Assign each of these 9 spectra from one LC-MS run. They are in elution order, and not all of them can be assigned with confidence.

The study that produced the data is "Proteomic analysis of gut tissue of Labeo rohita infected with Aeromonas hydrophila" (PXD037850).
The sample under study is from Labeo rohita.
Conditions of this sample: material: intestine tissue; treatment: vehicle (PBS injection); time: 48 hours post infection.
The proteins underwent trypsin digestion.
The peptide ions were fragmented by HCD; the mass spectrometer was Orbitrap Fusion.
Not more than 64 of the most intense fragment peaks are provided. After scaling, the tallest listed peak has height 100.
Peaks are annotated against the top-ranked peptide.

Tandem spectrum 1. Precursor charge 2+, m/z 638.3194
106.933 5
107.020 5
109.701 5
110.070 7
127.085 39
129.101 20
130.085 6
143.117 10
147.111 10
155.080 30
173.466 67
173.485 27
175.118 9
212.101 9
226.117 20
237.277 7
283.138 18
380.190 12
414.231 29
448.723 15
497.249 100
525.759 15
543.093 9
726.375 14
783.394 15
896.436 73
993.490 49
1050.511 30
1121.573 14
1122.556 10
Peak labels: {"147.111": "y1", "414.231": "y4", "726.375": "y8", "783.394": "y9", "896.436": "y10", "448.723": "y10^2+", "993.490": "y11", "497.249": "y11^2+", "1050.511": "y12", "525.759": "y12^2+", "155.080": "b2", "226.117": "b3", "283.138": "b4", "380.190": "b5", "129.101": "y1-18", "130.085": "y1-17", "127.085": "a2"}
Likeliest peptide: GPAGPP[Oxidation]GPSGAP[Oxidation]GPK
Match probability: 70%
Alternative assignments: none found

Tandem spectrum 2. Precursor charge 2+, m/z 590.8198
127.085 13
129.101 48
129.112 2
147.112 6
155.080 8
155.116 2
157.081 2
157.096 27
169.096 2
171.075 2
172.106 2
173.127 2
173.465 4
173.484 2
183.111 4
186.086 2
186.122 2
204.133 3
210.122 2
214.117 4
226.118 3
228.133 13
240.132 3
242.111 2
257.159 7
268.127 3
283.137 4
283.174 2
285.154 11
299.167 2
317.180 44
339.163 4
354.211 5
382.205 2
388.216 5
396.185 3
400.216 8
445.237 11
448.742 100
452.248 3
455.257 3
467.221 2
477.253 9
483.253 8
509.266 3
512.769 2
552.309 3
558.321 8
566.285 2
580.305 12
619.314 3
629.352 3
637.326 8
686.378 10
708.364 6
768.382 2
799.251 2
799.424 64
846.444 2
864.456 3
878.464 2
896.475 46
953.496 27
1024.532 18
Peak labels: {"147.112": "y1", "204.133": "y2", "317.180": "y3", "388.216": "y4", "445.237": "y5", "558.321": "y6", "629.352": "y7", "686.378": "y8", "799.424": "y9", "400.216": "y9^2+", "896.475": "y10", "448.742": "y10^2+", "953.496": "y11", "477.253": "y11^2+", "1024.532": "y12", "512.769": "y12^2+", "157.096": "b2", "228.133": "b3", "285.154": "b4", "382.205": "b5", "864.456": "b11", "186.122": "y2-18", "299.167": "y3-18", "210.122": "b3-18", "846.444": "b11-18", "129.101": "a2", "257.159": "a4", "354.211": "a5", "127.085": "int GP-28", "155.080": "int GP", "171.075": "int P[Oxidation]G", "226.118": "int AGP", "242.111": "int P[Oxidation]GA", "268.127": "int GPP[Oxidation]", "339.163": "int AGPP[Oxidation]", "452.248": "int PP[Oxidation]GAL", "483.253": "int P[Oxidation]GALGA", "509.266": "int PP[Oxidation]GALG"}
Likeliest peptide: GVAGPP[Oxidation]GALGAP[Oxidation]GK
Match probability: 90%
Alternative assignments: none found
Calculated mass: 1179.6248 Da
Mass error: +0.2 ppm
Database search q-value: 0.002

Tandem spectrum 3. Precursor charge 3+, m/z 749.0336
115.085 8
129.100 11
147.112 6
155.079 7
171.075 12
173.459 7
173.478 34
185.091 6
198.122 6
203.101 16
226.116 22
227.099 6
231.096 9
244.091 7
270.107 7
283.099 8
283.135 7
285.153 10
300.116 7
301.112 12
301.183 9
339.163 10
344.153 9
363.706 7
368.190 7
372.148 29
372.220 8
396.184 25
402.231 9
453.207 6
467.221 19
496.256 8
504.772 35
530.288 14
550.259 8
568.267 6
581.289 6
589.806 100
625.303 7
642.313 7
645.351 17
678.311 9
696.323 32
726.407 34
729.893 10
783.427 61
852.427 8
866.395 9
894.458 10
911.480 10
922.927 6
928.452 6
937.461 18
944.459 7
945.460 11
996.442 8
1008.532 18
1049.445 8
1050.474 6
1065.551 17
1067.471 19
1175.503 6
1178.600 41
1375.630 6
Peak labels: {"147.112": "y1", "301.183": "y3", "402.231": "y4", "530.288": "y6", "726.407": "y8", "363.706": "y8^2+", "783.427": "y9", "911.480": "y10", "1008.532": "y11", "504.772": "y11^2+", "1065.551": "y12", "1178.600": "y13", "589.806": "y13^2+", "852.427": "y20^2+", "937.461": "y22^2+", "244.091": "b3", "301.112": "b4", "372.148": "b5", "996.442": "b13", "1067.471": "b14", "129.100": "y1-18", "894.458": "y10-17", "496.256": "y11-17^2+", "581.289": "y13-17^2+", "928.452": "y22-18^2+", "283.099": "b4-18", "1049.445": "b14-18", "344.153": "a5", "155.079": "int GP", "171.075": "int P[Oxidation]G", "185.091": "int AP[Oxidation]", "198.122": "int PQ-28", "226.116": "int PQ", "283.135": "int GPQ", "339.163": "int AP[Oxidation]GP", "396.184": "int P[Oxidation]GPQ", "453.207": "int P[Oxidation]GPQG", "467.221": "int P[Oxidation]GPAGA", "550.259": "int P[Oxidation]GPQGP"}
Likeliest peptide: GDAGAP[Oxidation]GPAGATGAP[Oxidation]GPQGPVGATGPK
Match probability: 70%
Alternative assignments: none found

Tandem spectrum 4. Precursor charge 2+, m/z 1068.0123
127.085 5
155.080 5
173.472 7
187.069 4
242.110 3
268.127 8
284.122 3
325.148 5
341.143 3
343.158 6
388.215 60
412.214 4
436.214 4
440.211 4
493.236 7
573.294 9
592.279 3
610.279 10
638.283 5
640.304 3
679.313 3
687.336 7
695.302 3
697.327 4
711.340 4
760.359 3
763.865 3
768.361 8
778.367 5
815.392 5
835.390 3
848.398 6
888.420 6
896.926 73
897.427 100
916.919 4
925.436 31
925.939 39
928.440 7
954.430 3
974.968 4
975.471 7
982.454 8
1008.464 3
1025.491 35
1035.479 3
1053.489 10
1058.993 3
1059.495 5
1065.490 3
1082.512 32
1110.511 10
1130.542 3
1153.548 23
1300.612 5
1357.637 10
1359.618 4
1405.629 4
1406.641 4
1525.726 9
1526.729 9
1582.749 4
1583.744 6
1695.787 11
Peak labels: {"388.215": "y4", "573.294": "y6", "687.336": "y7", "815.392": "y9", "928.440": "y10", "1025.491": "y11", "1082.512": "y12", "1153.548": "y13", "1300.612": "y14", "1357.637": "y15", "1525.726": "y17", "1582.749": "y18", "1695.787": "y19", "848.398": "y19^2+", "896.926": "y20^2+", "925.436": "y21^2+", "974.968": "y22^2+", "187.069": "b2", "343.158": "b4", "440.211": "b5", "610.279": "b7", "778.367": "b9", "835.390": "b10", "982.454": "b11", "1053.489": "b12", "1110.511": "b13", "1008.464": "y11-17", "1065.490": "y12-17", "888.420": "y20-17^2+", "916.919": "y21-17^2+", "268.127": "b3-18", "325.148": "b4-18", "760.359": "b9-18", "1035.479": "b12-18", "1359.618": "b16-18", "412.214": "a5", "1058.993": "precursor-18^2+", "1059.495": "precursor-17^2+", "127.085": "int GP-28", "155.080": "int GP", "242.110": "int QP[Oxidation]", "436.214": "int PP[Oxidation]GPA", "493.236": "int PP[Oxidation]GPAG", "897.427": "y20^2+ 13C", "925.939": "y21^2+ 13C", "975.471": "y22^2+ 13C", "1526.729": "y17 13C", "1583.744": "y18 13C"}
Likeliest peptide: GEVGPP[Oxidation]GPAGFAGPP[Oxidation]GANGQP[Oxidation]GAK
Match probability: 75%
Alternative assignments: none found

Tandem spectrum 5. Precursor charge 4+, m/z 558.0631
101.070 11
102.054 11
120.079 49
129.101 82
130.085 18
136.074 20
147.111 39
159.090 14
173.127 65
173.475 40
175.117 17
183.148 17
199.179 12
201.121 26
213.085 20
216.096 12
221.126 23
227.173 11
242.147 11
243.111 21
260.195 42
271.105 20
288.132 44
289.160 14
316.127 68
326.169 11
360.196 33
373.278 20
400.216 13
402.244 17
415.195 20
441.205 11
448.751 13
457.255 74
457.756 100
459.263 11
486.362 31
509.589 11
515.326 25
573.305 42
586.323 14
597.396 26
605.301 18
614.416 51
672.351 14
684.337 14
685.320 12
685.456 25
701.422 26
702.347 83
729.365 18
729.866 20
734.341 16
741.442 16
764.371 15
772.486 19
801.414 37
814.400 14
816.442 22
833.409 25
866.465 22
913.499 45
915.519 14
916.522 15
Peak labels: {"147.111": "y1", "260.195": "y2", "373.278": "y3", "486.362": "y4", "614.416": "y5", "685.456": "y6", "772.486": "y7", "605.301": "b5", "734.341": "b6", "833.409": "b7", "586.323": "b10^2+", "672.351": "b12^2+", "729.365": "b13^2+", "129.101": "y1-18", "130.085": "y1-17", "597.396": "y5-17", "441.205": "b4-17", "764.371": "b14-17^2+", "326.169": "int PLN[Deamidated]", "400.216": "int SAQL", "101.070": "imm Q", "102.054": "imm E", "120.079": "imm F", "729.866": "b13^2+ 13C"}
Likeliest peptide: KSQNFEVKPLN[Deamidated]GNSAQLILK
Match probability: 85%
Alternative assignments: none found
Calculated mass: 2228.2165 Da
Mass error: +3.1 ppm
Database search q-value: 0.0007

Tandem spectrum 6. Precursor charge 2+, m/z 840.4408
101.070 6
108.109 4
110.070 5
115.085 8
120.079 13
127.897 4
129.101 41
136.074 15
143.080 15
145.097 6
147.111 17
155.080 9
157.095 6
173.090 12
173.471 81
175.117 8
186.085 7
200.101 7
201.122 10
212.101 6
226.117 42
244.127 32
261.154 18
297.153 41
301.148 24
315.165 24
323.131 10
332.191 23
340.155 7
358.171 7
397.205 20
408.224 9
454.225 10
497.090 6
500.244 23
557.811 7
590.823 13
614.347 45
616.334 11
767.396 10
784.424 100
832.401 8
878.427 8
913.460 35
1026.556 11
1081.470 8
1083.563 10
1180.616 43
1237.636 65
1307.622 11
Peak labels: {"147.111": "y1", "261.154": "y2", "332.191": "y3", "616.334": "y6", "784.424": "y8", "913.460": "y9", "1026.556": "y10", "1083.563": "y11", "1180.616": "y12", "590.823": "y12^2+", "1237.636": "y13", "143.080": "b1", "244.127": "b2", "315.165": "b3", "500.244": "b5", "767.396": "b8", "129.101": "y1-18", "226.117": "b2-18", "297.153": "b3-18", "878.427": "b9-18", "115.085": "a1", "145.097": "int TA-28", "155.080": "int GP", "173.090": "int TA", "186.085": "int QG", "200.101": "int AQ", "212.101": "int GPG", "301.148": "int TAQ", "358.171": "int TAQG", "397.205": "int PGLE", "101.070": "imm Q"}
Likeliest peptide: [Carbamyl]-VTAQGPGLEPAGNIANK
Match probability: 85%
Alternative assignments: none found
Calculated mass: 1678.8638 Da
Mass error: +1.9 ppm
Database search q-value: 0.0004

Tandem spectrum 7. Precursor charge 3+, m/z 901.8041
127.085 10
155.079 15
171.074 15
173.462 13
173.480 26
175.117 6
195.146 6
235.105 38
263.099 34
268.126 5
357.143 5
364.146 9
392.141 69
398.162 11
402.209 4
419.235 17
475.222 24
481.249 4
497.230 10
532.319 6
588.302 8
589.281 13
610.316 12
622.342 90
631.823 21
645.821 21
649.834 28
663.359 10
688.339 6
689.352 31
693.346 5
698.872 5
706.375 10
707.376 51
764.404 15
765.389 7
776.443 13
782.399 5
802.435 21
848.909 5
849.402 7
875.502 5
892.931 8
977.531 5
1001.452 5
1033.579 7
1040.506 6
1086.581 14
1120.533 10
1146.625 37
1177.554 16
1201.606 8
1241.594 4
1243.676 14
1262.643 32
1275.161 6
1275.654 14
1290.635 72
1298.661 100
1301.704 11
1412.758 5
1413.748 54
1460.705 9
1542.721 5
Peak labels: {"175.117": "y1", "419.235": "y3", "532.319": "y4", "663.359": "y5", "776.443": "y6", "875.502": "y7", "1033.579": "y9", "1146.625": "y10", "1243.676": "y11", "622.342": "y11^2+", "1413.748": "y13", "707.376": "y13^2+", "1275.161": "y25^2+", "155.079": "b2", "268.126": "b3", "481.249": "b5", "764.404": "b8", "1120.533": "b12", "1177.554": "b13", "589.281": "b13^2+", "1290.635": "b14", "645.821": "b14^2+", "1460.705": "b16", "402.209": "y3-17", "698.872": "y13-17^2+", "693.346": "b15-18^2+", "127.085": "a2", "1262.643": "a14", "171.074": "int P[Oxidation]G", "1275.654": "y25^2+ 13C"}
Likeliest peptide: GPP[Oxidation]GRP[Oxidation]GLP[Oxidation]GADGLP[Oxidation]GPP[Oxidation]GTVLMLPFR
Match probability: 70%
Alternative assignments: none found

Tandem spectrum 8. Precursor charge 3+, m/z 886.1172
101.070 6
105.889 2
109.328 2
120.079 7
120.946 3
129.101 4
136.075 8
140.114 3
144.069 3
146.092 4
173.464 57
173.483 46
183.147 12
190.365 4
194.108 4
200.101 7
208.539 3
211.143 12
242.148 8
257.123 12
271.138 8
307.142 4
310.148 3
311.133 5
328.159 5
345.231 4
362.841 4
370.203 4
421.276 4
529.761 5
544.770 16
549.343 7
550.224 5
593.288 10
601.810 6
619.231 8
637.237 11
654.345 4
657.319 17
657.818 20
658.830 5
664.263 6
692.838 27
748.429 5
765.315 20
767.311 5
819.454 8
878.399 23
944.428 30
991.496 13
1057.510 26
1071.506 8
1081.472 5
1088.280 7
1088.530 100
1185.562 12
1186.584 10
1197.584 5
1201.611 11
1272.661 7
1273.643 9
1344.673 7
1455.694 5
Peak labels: {"307.142": "y2", "550.224": "y4", "664.263": "y5", "765.315": "y6", "878.399": "y7", "1088.530": "y9", "544.770": "y9^2+", "1201.611": "y10", "1272.661": "y11", "637.237": "b6", "944.428": "b9", "1057.510": "b10", "1185.562": "b11", "1455.694": "b14", "129.101": "y1-18", "1071.506": "y9-17", "619.231": "b6-18", "183.147": "int PL-28", "200.101": "int QA", "211.143": "int PL", "242.148": "int LQ", "257.123": "int QQ", "271.138": "int QAA", "328.159": "int QQA", "370.203": "int LQQ", "421.276": "int PPLL", "101.070": "imm Q", "136.075": "imm Y"}
Likeliest peptide: YN[Deamidated]AADTPPLLQQAALPLLTNDQC[Carbamidomethyl]K
Match probability: 95%
Alternative assignments: none found
Calculated mass: 2655.3214 Da
Mass error: +3.1 ppm
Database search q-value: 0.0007

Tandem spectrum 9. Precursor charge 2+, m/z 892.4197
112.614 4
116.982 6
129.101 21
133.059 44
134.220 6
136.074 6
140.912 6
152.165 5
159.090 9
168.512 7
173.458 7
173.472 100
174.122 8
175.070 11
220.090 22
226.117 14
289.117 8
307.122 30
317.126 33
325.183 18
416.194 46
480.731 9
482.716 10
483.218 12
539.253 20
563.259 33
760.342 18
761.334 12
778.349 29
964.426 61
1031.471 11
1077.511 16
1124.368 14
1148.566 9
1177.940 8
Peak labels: {"133.059": "y1", "220.090": "y2", "307.122": "y3", "317.126": "b2", "416.194": "b3", "563.259": "b4", "778.349": "b6", "964.426": "b7", "1077.511": "b8", "760.342": "b6-18", "129.101": "a1", "175.070": "int SS", "159.090": "imm W"}
Likeliest peptide: [Carbamidomethyl]-VC[Carbamidomethyl]VFSQWLADTISSN
Match probability: 90%
Alternative assignments: none found
Calculated mass: 1782.8247 Da
Mass error: +0.1 ppm
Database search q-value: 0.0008